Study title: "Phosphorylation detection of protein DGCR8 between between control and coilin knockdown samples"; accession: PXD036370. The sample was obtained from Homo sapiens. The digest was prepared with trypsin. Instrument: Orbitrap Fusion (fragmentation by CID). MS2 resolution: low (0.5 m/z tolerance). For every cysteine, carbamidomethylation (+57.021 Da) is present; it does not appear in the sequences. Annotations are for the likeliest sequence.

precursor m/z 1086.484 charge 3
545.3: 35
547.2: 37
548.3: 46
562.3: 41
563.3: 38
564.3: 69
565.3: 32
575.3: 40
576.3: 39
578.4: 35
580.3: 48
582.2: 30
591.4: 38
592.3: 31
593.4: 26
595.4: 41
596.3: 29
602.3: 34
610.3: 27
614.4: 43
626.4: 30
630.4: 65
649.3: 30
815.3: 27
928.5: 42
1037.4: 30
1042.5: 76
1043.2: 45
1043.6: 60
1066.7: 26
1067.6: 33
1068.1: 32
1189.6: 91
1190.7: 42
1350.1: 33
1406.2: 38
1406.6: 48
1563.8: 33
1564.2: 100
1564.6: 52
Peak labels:
mz,ion
1564.6,y14
815.3,b7
928.5,b8
1042.5,b9
1189.6,b10
595.4,b10^2
1406.2,b24^2
1563.8,b27^2
1190.7,b10+i
Candidate: DRVDEEALNFPYEDDFDNDVDALLEEGL, strong, 90%
PTMs: none
Calculated monoisotopic mass: 3256.4208 Da
Share of listed intensity explained: 26%
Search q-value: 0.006
Protein: Microprocessor complex subunit DGCR8 (DGCR8, Q8WYQ5)
Position in protein: 228-255
Neutral mass: 3256.430 Da